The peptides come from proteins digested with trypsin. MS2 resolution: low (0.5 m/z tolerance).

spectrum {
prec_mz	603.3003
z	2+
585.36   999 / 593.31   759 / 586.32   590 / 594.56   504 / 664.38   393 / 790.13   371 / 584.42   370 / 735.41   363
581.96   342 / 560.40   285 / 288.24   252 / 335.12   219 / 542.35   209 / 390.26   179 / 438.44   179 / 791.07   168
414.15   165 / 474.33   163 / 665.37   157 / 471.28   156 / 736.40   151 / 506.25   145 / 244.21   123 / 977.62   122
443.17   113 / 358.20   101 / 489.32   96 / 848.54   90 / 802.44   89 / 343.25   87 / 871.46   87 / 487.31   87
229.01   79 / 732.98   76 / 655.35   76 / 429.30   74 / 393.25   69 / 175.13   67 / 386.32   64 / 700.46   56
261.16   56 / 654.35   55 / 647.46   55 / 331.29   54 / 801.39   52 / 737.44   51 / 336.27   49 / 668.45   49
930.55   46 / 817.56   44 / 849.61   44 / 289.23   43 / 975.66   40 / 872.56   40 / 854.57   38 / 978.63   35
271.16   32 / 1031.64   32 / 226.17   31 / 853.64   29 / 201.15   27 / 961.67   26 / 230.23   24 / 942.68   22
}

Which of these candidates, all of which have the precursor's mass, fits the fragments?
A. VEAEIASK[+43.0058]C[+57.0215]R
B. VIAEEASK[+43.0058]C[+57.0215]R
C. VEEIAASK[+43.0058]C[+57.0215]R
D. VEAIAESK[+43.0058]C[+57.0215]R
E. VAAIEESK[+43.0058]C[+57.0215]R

Pick C, VEEIAASK[+43.0058]C[+57.0215]R. Number of matched b and y ions: 13 for A, 9 for B, 16 for C, 10 for D and 7 for E.

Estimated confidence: fairly high, 90%
Fragment annotation: 175.13 y1, 201.15 a2, 229.01 b2, 335.12 y2, 358.20 b3, 471.28 b4, 489.32 y8²⁺ or y3-NH3, 506.25 y3, 542.35 b5, 593.31 y4, 664.38 y5, 665.37 y5+i, 700.46 b7, 735.41 y6, 736.40 y6+i, 848.54 y7, 849.61 y7+i, 854.57 b8-NH3, 871.46 b8, 872.56 b8+i, 977.62 y8, 978.63 y8+i, 1031.64 b9